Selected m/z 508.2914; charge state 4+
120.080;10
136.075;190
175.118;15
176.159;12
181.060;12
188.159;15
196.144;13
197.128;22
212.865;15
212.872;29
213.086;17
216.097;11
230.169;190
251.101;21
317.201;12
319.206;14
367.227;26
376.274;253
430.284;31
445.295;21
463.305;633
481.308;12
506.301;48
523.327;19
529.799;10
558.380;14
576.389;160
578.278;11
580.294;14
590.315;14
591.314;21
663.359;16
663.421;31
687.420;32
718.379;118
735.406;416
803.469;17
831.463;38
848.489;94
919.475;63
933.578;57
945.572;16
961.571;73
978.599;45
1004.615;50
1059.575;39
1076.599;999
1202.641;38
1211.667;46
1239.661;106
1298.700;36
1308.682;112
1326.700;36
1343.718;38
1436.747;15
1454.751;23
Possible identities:
  [+229.1629]-HRPDLLDYSQLSK[+229.1629], probability 0.99
Modified residues: a TMT 6/10/11-plex tag on the N-terminus and a TMT 6/10/11-plex tag on K13; Theoretical neutral mass: 2029.1362 Da; Precursor error: +0.1 ppm; Share of listed intensity explained: 87%; Bonds covered: 11 of 12; Precursor neutral mass: 2029.136 Da
Assigned peaks:
* 136.075 = immonium Y
* 213.086 = int(PD)
* 216.097 = int(SQ)
* 230.169 = whole tag
* 251.101 = int(YS)
* 367.227 = b(1)
* 376.274 = y(1)
* 445.295 = y(2)-H2O
* 463.305 = y(2)
* 506.301 = b(2)-NH3
* 523.327 = b(2)
* 529.799 = b(7)-H2O++
* 558.380 = y(3)-H2O
* 576.389 = y(3)
* 687.420 = y(4)-NH3
* 718.379 = b(4)-NH3
* 735.406 = b(4)
* 831.463 = b(5)-NH3
* 848.489 = b(5)
* 933.578 = a(6)
* 961.571 = b(6)
* 1059.575 = b(7)-NH3
* 1076.599 = b(7)
* 1211.667 = a(8)
* 1239.661 = b(8)
* 1298.700 = a(9)
* 1308.682 = b(9)-H2O
* 1326.700 = b(9)
* 1436.747 = b(10)-H2O
* 1454.751 = b(10)

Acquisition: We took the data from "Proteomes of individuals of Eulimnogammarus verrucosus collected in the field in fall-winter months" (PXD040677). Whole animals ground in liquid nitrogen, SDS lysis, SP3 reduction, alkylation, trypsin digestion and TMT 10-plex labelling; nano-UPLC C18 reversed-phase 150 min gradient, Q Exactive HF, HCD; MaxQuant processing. Digest: trypsin. Recorded on Q Exactive HF. Fragment peaks have been charge-reduced to 1+ wherever their charge could be determined.